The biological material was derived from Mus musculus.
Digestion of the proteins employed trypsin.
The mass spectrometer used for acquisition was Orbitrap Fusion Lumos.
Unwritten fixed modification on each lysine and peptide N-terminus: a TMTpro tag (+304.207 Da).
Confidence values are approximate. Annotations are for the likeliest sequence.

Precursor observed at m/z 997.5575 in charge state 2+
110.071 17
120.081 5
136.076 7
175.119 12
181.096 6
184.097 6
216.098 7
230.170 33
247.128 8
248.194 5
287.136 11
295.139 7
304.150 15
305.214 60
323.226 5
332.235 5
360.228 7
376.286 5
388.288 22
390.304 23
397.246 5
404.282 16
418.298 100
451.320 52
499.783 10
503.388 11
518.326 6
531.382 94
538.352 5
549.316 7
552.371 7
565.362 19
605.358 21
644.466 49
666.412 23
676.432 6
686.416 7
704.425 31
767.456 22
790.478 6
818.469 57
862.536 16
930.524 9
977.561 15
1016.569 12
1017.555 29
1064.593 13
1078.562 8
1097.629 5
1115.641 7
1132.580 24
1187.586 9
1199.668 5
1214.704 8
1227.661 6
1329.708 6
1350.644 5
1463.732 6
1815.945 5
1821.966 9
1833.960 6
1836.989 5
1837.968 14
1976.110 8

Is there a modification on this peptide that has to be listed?
Yes. Reportable: dioxidation on W4.

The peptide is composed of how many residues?
11 amino acid residues.

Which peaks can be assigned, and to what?
136.08 imm Y
216.10 int. TN
305.21 cleaved tag
390.30 a1
418.30 b1
451.32 y1
503.39 a2
531.38 b2
565.36 y2
644.47 b3
666.41 y3
767.46 y4
862.54 b4
930.52 y5
977.56 b5
1017.56 y6
1064.59 b6
1132.58 y7
1199.67 a7
1227.66 b7
1350.64 y8
1463.73 y9

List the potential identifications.
LIIW(+31.99)DSYTTNK
Match confidence: 0.90